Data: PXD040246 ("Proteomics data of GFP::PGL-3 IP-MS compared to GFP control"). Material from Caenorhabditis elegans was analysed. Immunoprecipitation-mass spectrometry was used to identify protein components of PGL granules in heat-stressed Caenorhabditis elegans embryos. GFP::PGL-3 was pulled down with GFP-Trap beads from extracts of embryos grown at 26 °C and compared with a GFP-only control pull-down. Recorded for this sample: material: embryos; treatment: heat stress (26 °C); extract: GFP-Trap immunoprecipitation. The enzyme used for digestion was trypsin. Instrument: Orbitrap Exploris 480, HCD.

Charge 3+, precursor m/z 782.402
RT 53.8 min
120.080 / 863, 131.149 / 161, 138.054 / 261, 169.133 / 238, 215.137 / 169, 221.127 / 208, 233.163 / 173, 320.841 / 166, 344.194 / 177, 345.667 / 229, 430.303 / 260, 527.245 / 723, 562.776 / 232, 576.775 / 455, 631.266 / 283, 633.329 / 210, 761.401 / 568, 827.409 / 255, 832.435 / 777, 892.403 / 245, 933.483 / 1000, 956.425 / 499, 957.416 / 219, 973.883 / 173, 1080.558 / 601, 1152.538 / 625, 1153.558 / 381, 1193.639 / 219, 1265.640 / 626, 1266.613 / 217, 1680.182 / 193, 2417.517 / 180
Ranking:
#1 AM[+15.9949]QFHPVEPVLFTASEDGLIK, probable
Calculated monoisotopic mass: 2344.1773 Da
Protein: Striatin N-terminal domain-containing protein (cash-1, A0A486WY88)
Protein positions: 367-387
Taxon: Caenorhabditis elegans
Observed mass: 2344.184 Da
Order not shown by the fragments: A1-H5, P6-E8, S15-D17, G18-K21
Peak assignments: 430.303 is y4 | 761.401 is y7 | 832.435 is y8 | 933.483 is y9 | 1080.558 is y10 | 1193.639 is y11 | 631.266 is b5 | 956.425 is b8 | 527.245 is b9++ | 1152.538 is b10 | 576.775 is b10++ | 1265.640 is b11 | 633.329 is b11++ | 827.409 is b15-H2O++ | 120.080 is imm. F